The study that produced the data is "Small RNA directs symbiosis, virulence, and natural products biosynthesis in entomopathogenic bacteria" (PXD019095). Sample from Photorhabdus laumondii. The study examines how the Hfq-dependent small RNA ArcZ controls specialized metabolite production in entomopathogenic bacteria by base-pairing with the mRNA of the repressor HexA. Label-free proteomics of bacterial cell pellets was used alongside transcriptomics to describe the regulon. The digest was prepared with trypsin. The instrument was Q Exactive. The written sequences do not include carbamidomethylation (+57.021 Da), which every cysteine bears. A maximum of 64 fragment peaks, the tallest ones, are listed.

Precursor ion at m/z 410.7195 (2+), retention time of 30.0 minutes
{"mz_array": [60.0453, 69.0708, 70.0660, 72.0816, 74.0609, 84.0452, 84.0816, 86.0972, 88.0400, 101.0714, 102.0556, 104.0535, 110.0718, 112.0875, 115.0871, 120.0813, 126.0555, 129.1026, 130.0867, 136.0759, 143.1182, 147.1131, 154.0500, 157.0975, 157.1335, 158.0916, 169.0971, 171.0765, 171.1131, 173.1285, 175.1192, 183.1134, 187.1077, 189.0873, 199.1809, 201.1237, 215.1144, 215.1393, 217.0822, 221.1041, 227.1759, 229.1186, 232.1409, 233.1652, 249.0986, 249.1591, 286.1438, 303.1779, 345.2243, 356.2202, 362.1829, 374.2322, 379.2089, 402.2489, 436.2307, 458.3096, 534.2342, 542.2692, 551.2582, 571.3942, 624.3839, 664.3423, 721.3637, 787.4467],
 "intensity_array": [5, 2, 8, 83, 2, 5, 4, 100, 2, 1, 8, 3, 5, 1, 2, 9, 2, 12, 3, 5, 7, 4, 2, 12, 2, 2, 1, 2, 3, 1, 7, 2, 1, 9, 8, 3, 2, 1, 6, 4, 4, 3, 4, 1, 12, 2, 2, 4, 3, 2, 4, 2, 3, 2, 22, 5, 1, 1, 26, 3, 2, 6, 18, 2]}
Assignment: VGVEFNR, secure
Mods: none
Elemental formula: C36H57N11O11
Calculated monoisotopic mass: 819.4239 Da
Precursor error: +0.7 ppm
Explained intensity: 39%
Backbone bonds with an ion: 4 of 6
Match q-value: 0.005
Protein match: Lipoprotein (GPY51_20070, A0A6L9JP06)
Observed mass: 819.424 Da
Order not fixed by the main ion series: V3-E4, F5-N6
Fragment ions:
mz,ion
72.0816,Imm-V
84.0452,Imm-E-H2O
102.0556,Imm-E
112.0875,Imm-R-NH3
120.0813,Imm-F
129.1026,a2
157.0975,b2
158.0916,y1-NH3
175.1192,y1
286.1438,int(GVE)
436.2307,y3
664.3423,y5
721.3637,y6